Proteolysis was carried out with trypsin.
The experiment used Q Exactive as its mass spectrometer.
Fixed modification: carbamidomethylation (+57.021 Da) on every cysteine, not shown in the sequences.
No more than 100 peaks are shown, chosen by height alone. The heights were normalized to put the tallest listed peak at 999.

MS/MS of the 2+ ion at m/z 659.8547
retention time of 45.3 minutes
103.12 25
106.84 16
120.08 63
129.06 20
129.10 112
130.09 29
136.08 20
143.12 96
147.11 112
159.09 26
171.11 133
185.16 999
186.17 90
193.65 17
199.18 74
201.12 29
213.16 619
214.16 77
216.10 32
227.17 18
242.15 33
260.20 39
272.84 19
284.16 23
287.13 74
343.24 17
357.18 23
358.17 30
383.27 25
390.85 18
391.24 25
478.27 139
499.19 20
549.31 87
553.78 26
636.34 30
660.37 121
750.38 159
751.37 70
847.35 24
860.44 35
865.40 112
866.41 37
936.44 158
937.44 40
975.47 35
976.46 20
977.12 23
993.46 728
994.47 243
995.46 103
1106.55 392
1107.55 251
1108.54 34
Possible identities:
  VIIGADNSASMLK (confidence 99%)
Modified residues: none | Chemical formula: C56H99N15O19S | Matched intensity: 88% | Bonds covered: 11 of 12 | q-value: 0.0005 | Measured neutral mass: 1317.695 Da
Fragment annotation: 185.16 a2 | 993.46 y10 | 213.16 b2 | 1106.55 y11 | 1107.55 y11 M+1 | 994.47 y10 M+1 | 750.38 y7 | 936.44 y9 | 478.27 y4 | 171.11 IG internal | 147.11 y1 | 129.10 y1-H2O | 865.40 y8 | 995.46 y10 M+2 | 143.12 IG-CO internal | 186.17 a2 M+1 | 549.31 y5 | 214.16 b2 M+1 | 199.18 II-CO internal | 751.37 y7 M+1 | 937.44 y9 M+1 | 260.20 y2 | 866.41 y8 M+1 | 242.15 IGA internal | 636.34 y6 | 130.09 y1-NH3 | 553.78 y11 2+ | 383.27 b4 | 391.24 y3 | 357.18 IGAD internal | 129.06 GA internal | 227.17 II internal